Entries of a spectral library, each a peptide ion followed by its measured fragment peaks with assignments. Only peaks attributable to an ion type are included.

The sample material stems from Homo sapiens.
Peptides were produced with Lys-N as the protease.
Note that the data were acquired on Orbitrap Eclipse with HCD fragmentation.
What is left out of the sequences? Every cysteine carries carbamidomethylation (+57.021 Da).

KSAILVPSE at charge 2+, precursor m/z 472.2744
130.049	63	y1-H2O
148.060	226	y1
157.097	138	int PS-CO
167.081	41	int PS-H2O
185.092	377	int PS
216.134	22	b2
217.082	50	y2-H2O
227.175	24	int IL
235.092	319	y2
269.160	20	b3-H2O
272.159	96	int SAI
287.171	42	b3
298.212	63	int AIL
314.134	180	y3-H2O
326.244	17	int ILV
332.144	999	y3
372.260	70	a4
382.245	28	b4-H2O
385.244	94	int SAIL
397.280	30	int AILV
400.254	148	b4
431.213	81	y4
485.342	110	a5
495.327	49	b5-H2O
513.338	308	b5
584.412	230	a6
594.393	67	b6-H2O
612.406	683	b6
709.462	27	b7
778.476	25	b8-H2O
796.494	45	b8
Certainty: 99%